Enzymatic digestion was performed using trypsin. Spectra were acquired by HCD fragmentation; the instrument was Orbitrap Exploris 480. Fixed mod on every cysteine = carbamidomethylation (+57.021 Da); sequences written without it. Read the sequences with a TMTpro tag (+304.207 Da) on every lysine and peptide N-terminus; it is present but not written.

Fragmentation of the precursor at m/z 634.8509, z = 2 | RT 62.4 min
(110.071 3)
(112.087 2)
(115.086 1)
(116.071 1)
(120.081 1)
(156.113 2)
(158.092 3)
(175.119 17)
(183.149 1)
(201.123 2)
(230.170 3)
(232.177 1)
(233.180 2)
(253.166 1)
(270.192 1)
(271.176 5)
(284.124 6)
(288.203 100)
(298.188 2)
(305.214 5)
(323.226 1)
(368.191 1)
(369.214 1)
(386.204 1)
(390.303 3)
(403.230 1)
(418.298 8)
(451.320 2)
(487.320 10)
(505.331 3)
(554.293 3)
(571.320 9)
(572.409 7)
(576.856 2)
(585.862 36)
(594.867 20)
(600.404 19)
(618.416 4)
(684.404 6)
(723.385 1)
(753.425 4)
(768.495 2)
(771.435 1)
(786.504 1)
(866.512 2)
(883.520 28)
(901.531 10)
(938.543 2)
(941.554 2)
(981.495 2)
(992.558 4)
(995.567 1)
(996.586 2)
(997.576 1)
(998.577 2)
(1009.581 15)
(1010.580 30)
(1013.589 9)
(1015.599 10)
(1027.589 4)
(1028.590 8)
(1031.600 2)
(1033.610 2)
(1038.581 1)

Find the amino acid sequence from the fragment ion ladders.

The precursor's neutral mass is 1267.687 Da, given m/z 634.8509 and charge 2+.

The y series is read from the C-terminus and starts from water plus a proton (19.018):
y1 175.119: +156.101 = R
y2 288.203: +113.084 = L/I
y3 403.230: +115.027 = D
y5 571.320: +168.090 = a gap consistent with A + P
y6 684.404: +113.084 = L/I
Intact peptide (MH+) less the final y ion: 584.29 = an open gap

b ladder, starting at 1.007 for a proton, read from the N-terminus:
b1 418.298: +417.291 = L/I with the terminal +304.21
b 981.495: +563.197 = an open gap
MH+ minus water minus the last b ion: 269.19 = a gap consistent with L/I + R

Joining the ladders at b 418.298 and y 684.404: 167.00 = S(+79.97)

These singly charged ions give only part of the sequence: LS[Phospho]L{168.090}DLR. I and L are not distinguished.

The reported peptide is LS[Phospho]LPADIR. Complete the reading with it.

168.090 Da is PA, whose residues add up to 168.090.
Peptide mass: 1267.686 Da (calculated).

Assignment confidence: 99%
Assigned peaks: 175.119 = y1 | 288.203 = y2 | 403.230 = y3 | 571.320 = y5 | 684.404 = y6 | 418.298 = b1 | 981.495 = b6 | 158.092 = y1-NH3 | 270.192 = y2-H2O | 271.176 = y2-NH3 | 386.204 = y3-NH3 | 554.293 = y5-NH3 | 753.425 = y7-H3PO4 | 487.320 = b2-H3PO4 | 600.404 = b3-H3PO4 | 768.495 = b5-H3PO4 | 883.520 = b6-H3PO4 | 390.303 = a1 | 585.862 = prec-H3PO4²⁺ | 284.124 = int. PAD | 112.087 = R-NH3 immonium | 305.214 = intact tag